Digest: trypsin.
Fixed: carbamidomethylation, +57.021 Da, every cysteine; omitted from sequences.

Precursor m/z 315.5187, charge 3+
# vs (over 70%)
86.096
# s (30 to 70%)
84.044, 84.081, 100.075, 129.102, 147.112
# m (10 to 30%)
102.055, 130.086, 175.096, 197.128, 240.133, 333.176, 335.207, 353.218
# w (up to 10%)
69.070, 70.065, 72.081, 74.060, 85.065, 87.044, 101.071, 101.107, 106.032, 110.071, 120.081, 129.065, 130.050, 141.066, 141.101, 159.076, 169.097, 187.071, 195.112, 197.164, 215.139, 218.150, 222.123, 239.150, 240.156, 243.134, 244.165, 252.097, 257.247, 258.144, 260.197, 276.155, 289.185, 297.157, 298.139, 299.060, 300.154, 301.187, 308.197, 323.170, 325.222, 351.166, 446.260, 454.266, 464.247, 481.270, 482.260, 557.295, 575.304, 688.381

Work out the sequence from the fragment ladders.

The precursor has m/z 315.5187 and charge 3+, which gives a neutral mass of 943.534 Da.

From a start of water plus a proton (19.018), the y ions read from the C-terminal end:
y1 147.112: +128.094 = K
y2 276.155: +129.043 = E
y3 333.176: +57.021 = G
y4 446.260: +113.084 = L/I
y5 575.304: +129.044 = E
y6 688.381: +113.077 = L/I
The gap from the last y ion to the whole peptide (MH+) is 256.16, which corresponds to perhaps K + Q (order unknown)

Reading, N- to C-terminus: [256.16]LELGEK (unresolved stretches are given as masses). Leu and Ile weigh the same, so both are written L.

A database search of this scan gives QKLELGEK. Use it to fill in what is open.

256.16 = QK (calculated 256.154)
The whole peptide comes to 943.534 Da, against 943.534 measured.

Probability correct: 0.99
Labelled peaks: y1^2 (74.060); immonium E-18 (84.044); immonium K-17 (84.081); immonium L/I (86.096); a1 (101.071); immonium K (101.107); immonium E (102.055); b2-18^2 (120.081); y1-18 (129.102); y1-17 (130.086); y1 (147.112); internal GE-28 (159.076); internal GE (187.071); internal LE-28 (215.139); b2-18 (239.150); b2-17 (240.133); internal LE (243.134); y2-18 (258.144); y2 (276.155); internal ELG (300.154); y3 (333.176); b3-17 (353.218); y4 (446.260); b4-17 (482.260); y5-18 (557.295); y5 (575.304); y6 (688.381)